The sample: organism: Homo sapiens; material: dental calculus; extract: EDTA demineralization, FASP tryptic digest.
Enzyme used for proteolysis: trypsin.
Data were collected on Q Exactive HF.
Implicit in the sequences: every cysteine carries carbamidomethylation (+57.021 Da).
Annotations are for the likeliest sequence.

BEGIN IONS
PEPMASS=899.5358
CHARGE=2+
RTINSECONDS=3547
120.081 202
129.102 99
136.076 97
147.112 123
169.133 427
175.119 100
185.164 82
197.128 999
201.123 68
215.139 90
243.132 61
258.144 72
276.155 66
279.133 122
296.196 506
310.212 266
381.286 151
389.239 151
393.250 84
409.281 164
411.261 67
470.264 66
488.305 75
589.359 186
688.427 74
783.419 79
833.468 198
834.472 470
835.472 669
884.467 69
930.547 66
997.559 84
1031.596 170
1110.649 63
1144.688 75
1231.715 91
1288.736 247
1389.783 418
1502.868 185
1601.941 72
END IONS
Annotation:
m/z 147.112: y1 +K
m/z 276.155: y2 +E
m/z 389.239: y3 +L
m/z 488.305: y4 +V
m/z 589.359: y5 +T
m/z 688.427: y6 +V
m/z 930.547: y8 +EL
m/z 1031.596: y9 +T
m/z 1144.688: y10 +I
m/z 1231.715: y11 +S
m/z 1288.736: y12 +G
m/z 1389.783: y13 +T
m/z 1502.868: y14 +I
m/z 1601.941: y15 +V
m/z 197.128: b2 +VP
m/z 296.196: b3 +V
m/z 409.281: b4 +I
m/z 997.559: b10
m/z 1110.649: b11 +L
m/z 129.102: y1-H2O
m/z 258.144: y2-H2O
m/z 169.133: a2
m/z 381.286: a4
m/z 201.123: internal SI
m/z 215.139: internal IT
m/z 243.132: internal EL
m/z 310.212: internal PVI
m/z 411.261: internal PVIT
Suggested sequence: VPVITGSITELVTVLEK - 0.99
Modifications: none
Chemical formula: C82H144N18O26
Mass error: +4.0 ppm
Matched intensity: 70%
Backbone bonds with an ion: 15 of 16
Measured neutral mass: 1797.057 Da
Order not fixed by the main ion series: V1-P2